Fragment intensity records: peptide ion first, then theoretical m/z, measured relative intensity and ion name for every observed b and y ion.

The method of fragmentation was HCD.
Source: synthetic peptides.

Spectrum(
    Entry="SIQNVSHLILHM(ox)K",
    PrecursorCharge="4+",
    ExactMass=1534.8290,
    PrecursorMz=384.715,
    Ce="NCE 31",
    ions={147.113: (41, "y1"), 201.123: (100, "b2"), 294.148: (70, "y2"), 303.178: (16, "y7+++"), 431.207: (59, "y3"), 440.238: (94, "b8++"), 454.263: (32, "y7++"), 497.779: (48, "y8++"), 544.291: (61, "y4"), 547.313: (23, "y9++"), 553.322: (66, "b10++"), 657.375: (50, "y5"), 770.459: (30, "y6")}
)

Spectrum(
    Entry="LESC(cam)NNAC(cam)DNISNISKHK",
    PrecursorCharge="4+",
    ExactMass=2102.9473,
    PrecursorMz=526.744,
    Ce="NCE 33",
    ions={147.113: (97, "y1"), 243.134: (73, "b2"), 284.172: (46, "y2"), 330.166: (23, "b3"), 407.233: (30, "y7++"), 463.775: (13, "y8++"), 499.299: (49, "y4"), 520.796: (22, "y9++"), 578.309: (70, "y10++"), 604.240: (12, "b5"), 658.325: (87, "y11++"), 693.843: (35, "y12++"), 718.282: (21, "b6"), 726.426: (33, "y6"), 789.320: (17, "b7"), 813.458: (100, "y7"), 1040.585: (14, "y9")}
)

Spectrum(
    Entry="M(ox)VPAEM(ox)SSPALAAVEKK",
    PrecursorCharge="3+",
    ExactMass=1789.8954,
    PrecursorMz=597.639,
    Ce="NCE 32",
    ions={147.113: (13, "y1"), 247.111: (29, "b2"), 275.208: (13, "y2"), 323.200: (2, "y6++"), 344.164: (2, "b3"), 379.742: (3, "y7++"), 404.250: (7, "y3"), 463.787: (13, "y9++"), 503.319: (7, "y4"), 544.244: (3, "b5"), 574.356: (14, "y5"), 624.337: (4, "y12++"), 645.393: (21, "y6"), 688.858: (7, "y13++"), 691.279: (2, "b6"), 724.377: (7, "y14++"), 758.477: (10, "y7"), 772.903: (100, "y15++"), 778.311: (3, "b7"), 822.437: (3, "y16++"), 829.514: (6, "y8"), 865.343: (2, "b8"), 926.567: (36, "y9"), 1013.599: (6, "y10"), 1033.433: (2, "b10"), 1100.631: (8, "y11"), 1247.666: (2, "y12")}
)

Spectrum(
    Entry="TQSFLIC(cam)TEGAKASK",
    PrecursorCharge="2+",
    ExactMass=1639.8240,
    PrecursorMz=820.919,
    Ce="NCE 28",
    ions={147.113: (19, "y1"), 230.114: (71, "b2"), 234.145: (14, "y2"), 305.182: (19, "y3"), 317.146: (28, "b3"), 433.277: (15, "y4"), 464.214: (13, "b4"), 561.336: (21, "y6"), 577.298: (24, "b5"), 662.850: (10, "y12++"), 690.378: (17, "y7"), 690.382: (17, "b6"), 704.350: (5, "b13++"), 706.366: (36, "y13++"), 770.395: (6, "y14++"), 791.426: (24, "y8"), 951.456: (100, "y9"), 951.460: (100, "b8"), 1064.541: (90, "y10"), 1177.625: (49, "y11"), 1324.693: (24, "y12"), 1407.694: (9, "b13"), 1411.725: (65, "y13")}
)

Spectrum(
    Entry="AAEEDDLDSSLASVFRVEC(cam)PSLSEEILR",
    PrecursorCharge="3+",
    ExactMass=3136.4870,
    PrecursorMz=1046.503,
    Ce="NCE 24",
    ions={143.081: (20, "b2"), 175.119: (3, "y1"), 272.124: (16, "b3"), 288.203: (1, "y2"), 401.167: (13, "b4"), 401.287: (1, "y3"), 516.194: (12, "b5"), 522.290: (9, "y9++"), 530.330: (2, "y4"), 602.306: (10, "y10++"), 631.221: (15, "b6"), 659.372: (1, "y5"), 744.305: (15, "b7"), 746.404: (6, "y6"), 794.412: (15, "y13++"), 853.897: (4, "b16++"), 859.332: (13, "b8"), 859.488: (2, "y7"), 867.946: (28, "y14++"), 903.431: (4, "b17++"), 917.480: (16, "y15++"), 946.364: (5, "b9"), 946.520: (4, "y8"), 960.996: (46, "y16++"), 967.953: (6, "b18++"), 996.515: (47, "y17++"), 1033.396: (3, "b10"), 1043.573: (27, "y9"), 1047.968: (9, "b19++"), 1053.057: (23, "y18++"), 1096.573: (30, "y19++"), 1140.089: (62, "y20++"), 1146.480: (3, "b11"), 1197.602: (100, "y21++"), 1203.604: (15, "y10"), 1217.517: (6, "b12"), 1254.144: (34, "y22++"), 1304.549: (2, "b13"), 1311.658: (32, "y23++"), 1332.646: (5, "y11"), 1369.171: (46, "y24++"), 1403.617: (1, "b14"), 1431.715: (3, "y12"), 1433.692: (28, "y25++"), 1498.214: (9, "y26++"), 1533.732: (1, "y27++"), 1805.855: (1, "b17")}
)

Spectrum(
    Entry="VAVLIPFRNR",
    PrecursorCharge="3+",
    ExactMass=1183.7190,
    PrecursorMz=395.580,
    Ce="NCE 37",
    ions={171.113: (100, "b2"), 175.119: (27, "y1"), 270.181: (3, "b3"), 289.162: (12, "y2"), 296.669: (2, "y4++"), 345.196: (100, "y5++"), 401.738: (34, "y6++"), 445.263: (3, "y3"), 458.280: (32, "y7++"), 507.814: (31, "y8++"), 543.333: (32, "y9++"), 592.331: (5, "y4"), 689.384: (78, "y5"), 802.468: (9, "y6"), 915.552: (5, "y7")}
)

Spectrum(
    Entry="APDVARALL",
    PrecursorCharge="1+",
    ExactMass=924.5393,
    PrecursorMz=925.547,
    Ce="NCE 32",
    ions={284.124: (9, "b3"), 383.193: (10, "b4"), 454.230: (7, "b5"), 472.324: (3, "y4"), 543.361: (5, "y5"), 610.331: (21, "b6"), 642.430: (100, "y6"), 681.368: (7, "b7"), 757.457: (24, "y7"), 794.452: (16, "b8")}
)

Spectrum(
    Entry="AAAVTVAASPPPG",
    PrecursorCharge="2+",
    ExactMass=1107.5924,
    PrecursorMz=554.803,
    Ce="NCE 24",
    ions={143.081: (4, "b2"), 173.092: (18, "y2"), 214.119: (15, "b3"), 270.145: (26, "y3"), 313.187: (13, "b4"), 367.198: (100, "y4"), 414.235: (10, "b5"), 454.230: (18, "y5"), 513.303: (11, "b6"), 525.267: (2, "y6"), 584.340: (5, "b7"), 596.304: (19, "y7"), 655.377: (3, "b8"), 695.372: (5, "y8"), 742.409: (4, "b9"), 796.420: (5, "y9"), 839.462: (2, "b10"), 936.515: (3, "b11")}
)

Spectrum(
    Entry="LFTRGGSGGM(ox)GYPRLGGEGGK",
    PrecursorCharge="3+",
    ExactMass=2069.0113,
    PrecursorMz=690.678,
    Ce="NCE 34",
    ions={147.113: (77, "y1"), 204.134: (41, "y2"), 261.156: (100, "y3"), 261.160: (100, "b2"), 435.743: (25, "y9++"), 504.241: (11, "y6"), 517.275: (11, "y10++"), 545.786: (29, "y11++"), 833.426: (46, "b9"), 870.479: (99, "y9"), 905.437: (54, "y19++"), 905.439: (54, "b18++"), 933.949: (14, "b19++"), 962.460: (56, "b20++"), 1037.483: (29, "b11"), 1090.564: (22, "y11")}
)

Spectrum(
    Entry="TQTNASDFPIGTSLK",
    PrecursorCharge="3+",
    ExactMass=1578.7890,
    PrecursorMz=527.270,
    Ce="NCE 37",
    ions={147.113: (84, "y1"), 230.114: (53, "b2"), 260.197: (23, "y2"), 358.221: (100, "y7++"), 505.298: (99, "y5"), 618.382: (69, "y6"), 715.435: (97, "y7"), 718.300: (26, "b7")}
)

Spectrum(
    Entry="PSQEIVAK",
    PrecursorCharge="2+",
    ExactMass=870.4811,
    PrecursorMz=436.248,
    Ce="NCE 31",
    ions={147.113: (80, "y1"), 185.092: (25, "b2"), 218.150: (24, "y2"), 317.218: (15, "y3"), 442.193: (26, "b4"), 555.277: (23, "b5"), 687.404: (30, "y6"), 774.436: (100, "y7")}
)

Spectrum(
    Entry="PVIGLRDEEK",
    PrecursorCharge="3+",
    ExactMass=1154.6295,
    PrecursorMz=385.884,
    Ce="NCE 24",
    ions={147.113: (18, "y1"), 197.128: (25, "b2"), 276.155: (12, "y2"), 423.719: (22, "y7++"), 440.748: (11, "b8++"), 480.261: (100, "y8++"), 529.796: (54, "y9++"), 846.432: (11, "y7")}
)

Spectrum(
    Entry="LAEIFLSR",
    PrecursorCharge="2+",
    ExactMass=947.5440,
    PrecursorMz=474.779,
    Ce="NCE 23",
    ions={175.119: (7, "y1"), 185.128: (79, "b2"), 261.655: (6, "y4++"), 262.151: (18, "y2"), 314.171: (49, "b3"), 375.235: (21, "y3"), 382.719: (11, "y6++"), 418.237: (5, "y7++"), 427.255: (17, "b4"), 522.303: (80, "y4"), 574.324: (5, "b5"), 635.388: (48, "y5"), 687.408: (3, "b6"), 764.430: (100, "y6"), 835.467: (31, "y7")}
)

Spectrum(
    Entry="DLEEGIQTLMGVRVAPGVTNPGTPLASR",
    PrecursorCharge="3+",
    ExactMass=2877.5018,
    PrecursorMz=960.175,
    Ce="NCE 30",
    ions={175.119: (13, "y1"), 229.118: (74, "b2"), 262.151: (4, "y2"), 272.166: (4, "y5++"), 333.188: (4, "y3"), 358.161: (37, "b3"), 399.727: (11, "y8++"), 446.272: (2, "y4"), 456.749: (1, "y9++"), 487.203: (11, "b4"), 543.325: (34, "y5"), 544.225: (37, "b5"), 633.844: (19, "y13++"), 644.373: (6, "y6"), 657.309: (14, "b6"), 669.362: (3, "y14++"), 701.394: (11, "y7"), 771.403: (1, "b14++"), 785.368: (2, "b7"), 796.947: (33, "y16++"), 798.447: (84, "y8"), 846.481: (8, "y17++"), 874.992: (56, "y18++"), 886.415: (4, "b8"), 912.490: (18, "y9"), 940.512: (53, "y19++"), 997.054: (37, "y20++"), 999.499: (2, "b9"), 1013.537: (23, "y10"), 1047.578: (61, "y21++"), 1111.607: (100, "y22++"), 1112.606: (82, "y11"), 1130.540: (1, "b10"), 1168.149: (17, "y23++"), 1169.627: (10, "y12"), 1196.660: (56, "y24++"), 1261.181: (29, "y25++"), 1266.680: (43, "y13"), 1325.703: (12, "y26++"), 1337.717: (9, "y14"), 1436.786: (4, "y15"), 1442.731: (2, "b13"), 1541.799: (2, "b14"), 1612.836: (9, "b15"), 1865.979: (1, "b18")}
)